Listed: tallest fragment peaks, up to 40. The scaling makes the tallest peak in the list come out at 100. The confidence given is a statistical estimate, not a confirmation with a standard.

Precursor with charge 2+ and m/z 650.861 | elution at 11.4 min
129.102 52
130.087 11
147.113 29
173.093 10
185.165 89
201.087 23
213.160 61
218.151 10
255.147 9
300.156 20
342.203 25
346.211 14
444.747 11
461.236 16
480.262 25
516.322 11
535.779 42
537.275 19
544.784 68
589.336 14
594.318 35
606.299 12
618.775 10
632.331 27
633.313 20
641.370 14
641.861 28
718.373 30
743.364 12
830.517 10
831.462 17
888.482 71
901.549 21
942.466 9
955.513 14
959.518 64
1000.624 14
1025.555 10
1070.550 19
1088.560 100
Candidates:
1. LVEAGLEKDQAK, probability 0.99
Modifications: none | Monoisotopic mass: 1299.7034 Da | Matched intensity: 82% | Bond coverage: 11 of 11 | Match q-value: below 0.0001 | Protein's organism: Methanococcus maripaludis | Precursor neutral mass: 1299.707 Da
Identified fragments:
129.10,y1-H2O
130.09,y1-NH3
147.11,y1
173.09,internal EA-CO
185.17,a2
201.09,internal EA
213.16,b2
218.15,y2
300.16,internal VEA
342.20,b3
346.21,y3
444.75,y8 2+
461.24,y4
480.26,y9 2+
535.78,y10-H2O 2+
544.78,y10 2+
589.34,y5
594.32,y11 2+
641.86,prec-H2O 2+
718.37,y6
831.46,y7
888.48,y8
955.51,b9
959.52,y9
1070.55,y10-H2O
1088.56,y10

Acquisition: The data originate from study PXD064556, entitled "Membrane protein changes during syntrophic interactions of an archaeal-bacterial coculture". Species listed for the study: Nitratidesulfovibrio vulgaris str. Hildenborough and Methanococcus maripaludis S2. Experimental condition: treatment: monoculture; material: whole cells; medium: CCMA medium, anaerobic, 37 °C; time: stationary phase. Enzyme used for proteolysis: trypsin. Mass spectrometer: Orbitrap Exploris 480. Fragmentation method: HCD.